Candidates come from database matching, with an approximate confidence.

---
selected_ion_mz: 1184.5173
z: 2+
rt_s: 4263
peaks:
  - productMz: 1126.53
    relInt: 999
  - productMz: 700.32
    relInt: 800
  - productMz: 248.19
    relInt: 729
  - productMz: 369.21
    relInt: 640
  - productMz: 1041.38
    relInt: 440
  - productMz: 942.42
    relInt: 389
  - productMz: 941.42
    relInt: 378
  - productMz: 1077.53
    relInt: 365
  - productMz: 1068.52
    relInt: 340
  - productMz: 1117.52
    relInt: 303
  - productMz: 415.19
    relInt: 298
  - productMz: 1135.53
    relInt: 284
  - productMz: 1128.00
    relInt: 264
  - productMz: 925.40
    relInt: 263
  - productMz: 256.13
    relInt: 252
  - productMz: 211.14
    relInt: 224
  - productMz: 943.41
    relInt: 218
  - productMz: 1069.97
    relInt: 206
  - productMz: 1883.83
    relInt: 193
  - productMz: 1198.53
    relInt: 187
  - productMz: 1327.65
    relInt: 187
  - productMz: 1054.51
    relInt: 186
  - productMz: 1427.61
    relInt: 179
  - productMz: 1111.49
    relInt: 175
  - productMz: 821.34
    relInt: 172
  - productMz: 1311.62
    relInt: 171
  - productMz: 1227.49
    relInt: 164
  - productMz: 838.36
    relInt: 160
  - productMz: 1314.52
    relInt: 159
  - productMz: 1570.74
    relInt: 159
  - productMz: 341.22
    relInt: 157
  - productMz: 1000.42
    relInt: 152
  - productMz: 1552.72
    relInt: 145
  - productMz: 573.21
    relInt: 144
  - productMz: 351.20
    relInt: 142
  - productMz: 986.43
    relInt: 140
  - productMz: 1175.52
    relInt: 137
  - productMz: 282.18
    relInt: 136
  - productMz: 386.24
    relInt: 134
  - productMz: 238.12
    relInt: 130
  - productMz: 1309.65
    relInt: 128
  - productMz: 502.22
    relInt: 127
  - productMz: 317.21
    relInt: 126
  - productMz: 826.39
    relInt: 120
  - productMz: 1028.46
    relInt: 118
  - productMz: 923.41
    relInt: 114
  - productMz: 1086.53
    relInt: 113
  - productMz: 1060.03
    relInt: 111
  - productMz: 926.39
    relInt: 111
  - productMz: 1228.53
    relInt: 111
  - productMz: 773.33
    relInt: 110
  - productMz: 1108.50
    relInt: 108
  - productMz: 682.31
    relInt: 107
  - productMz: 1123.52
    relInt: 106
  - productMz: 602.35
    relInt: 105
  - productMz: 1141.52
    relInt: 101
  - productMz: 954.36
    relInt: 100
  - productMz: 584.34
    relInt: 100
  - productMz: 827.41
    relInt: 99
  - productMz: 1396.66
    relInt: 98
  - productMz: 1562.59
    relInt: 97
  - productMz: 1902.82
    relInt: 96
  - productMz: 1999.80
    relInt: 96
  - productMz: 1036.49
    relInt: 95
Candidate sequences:
#1 LPASPSGSEDLSSVSSS(ph)PTSS(ph)PK(+4) 0.90
#2 LPASPSGSEDLSSVSS(ph)SPTSS(ph)PK(+4) 0.05
Positional isomers that this scan does not fully resolve.
Elemental formula: C91H148[2H]4N24O45P2 | Calculated monoisotopic mass: 2367.0070 Da | Error: +5.5 ppm | Matched intensity: 60% | Bonds covered: 13 of 22 | Species: Homo sapiens | Observed mass: 2367.020 Da | Order not fixed by the main ion series: L1-P2, P5-E9, S13-V14, S16-S17, P18-T19, P22-K23
Annotated peaks (first sequence): 211.14 b2, 238.12 internal PAS-H2O, 248.19 y2, 256.13 internal PAS, 282.18 b3, 317.21 y3-H3PO4, 341.22 a4, 351.20 b4-H2O, 369.21 b4, 415.19 y3, 502.22 y4, 573.21 internal PSGSED, 602.35 y6-H3PO4, 682.31 y6-H2O, 700.32 y6, 826.39 b9, 923.41 b10-H2O, 941.42 b10, 942.42 b10+i, 943.41 y9-H3PO4, 954.36 y8, 1000.42 y19(2+), 1036.49 b11-H2O, 1041.38 y9, 1054.51 b11, 1123.52 b12-H2O, 1135.53 precursor-H3PO4(2+), 1141.52 b12, 1175.52 precursor-H2O(2+), 1227.49 y11, 1309.65 b14-H2O, 1314.52 y12, 1327.65 b14, 1396.66 b15-H2O, 1427.61 y13, 1570.74 b17-H3PO4, 1999.80 y19

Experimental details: Sampled organism(s): Homo sapiens. The digest was prepared with trypsin. Instrument: Q Exactive HF-X, HCD.